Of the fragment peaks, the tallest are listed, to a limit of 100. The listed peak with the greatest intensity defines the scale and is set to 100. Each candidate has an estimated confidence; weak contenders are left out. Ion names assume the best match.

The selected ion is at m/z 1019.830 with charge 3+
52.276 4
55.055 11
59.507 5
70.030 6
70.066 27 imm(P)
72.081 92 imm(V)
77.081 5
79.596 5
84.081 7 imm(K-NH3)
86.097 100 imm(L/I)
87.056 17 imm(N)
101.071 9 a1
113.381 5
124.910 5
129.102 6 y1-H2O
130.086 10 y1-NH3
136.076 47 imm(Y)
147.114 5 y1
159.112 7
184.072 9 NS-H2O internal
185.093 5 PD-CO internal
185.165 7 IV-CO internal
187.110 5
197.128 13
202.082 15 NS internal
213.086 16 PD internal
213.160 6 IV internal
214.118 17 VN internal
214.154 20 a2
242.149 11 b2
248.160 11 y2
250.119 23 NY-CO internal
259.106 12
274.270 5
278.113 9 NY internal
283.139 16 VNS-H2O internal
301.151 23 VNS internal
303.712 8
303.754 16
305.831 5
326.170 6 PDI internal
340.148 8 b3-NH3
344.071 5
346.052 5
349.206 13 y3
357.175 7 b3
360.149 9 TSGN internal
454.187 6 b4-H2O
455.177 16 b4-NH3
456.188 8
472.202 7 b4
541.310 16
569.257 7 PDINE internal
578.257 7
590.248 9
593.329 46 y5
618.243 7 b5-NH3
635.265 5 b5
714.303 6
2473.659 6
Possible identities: {"QLDDYLTSGNIVNSVNYPDINEPFTTK": "90%"}
Protein match: Phosphoglycerate dehydrogenase or related dehydrogenase (SerA) (R53137_KAKDMLNK_00279, A0ABN9YP68)
Residues: 287-313
Species: Fructobacillus tropaeoli
Order not fixed by the main ion series: Q1-L2, L6-E22, P23-F24

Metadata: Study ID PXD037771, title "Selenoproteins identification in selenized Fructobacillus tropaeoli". Derived from Fructobacillus tropaeoli. Experimental condition: strain: CRL 2034; material: cell-free extract; medium: MRSf; time: 24 h growth; extract: size-exclusion chromatography selenium peak fraction, trypsin digest. Enzyme used for proteolysis: trypsin. Spectra were acquired by HCD fragmentation; the instrument was Q Exactive HF.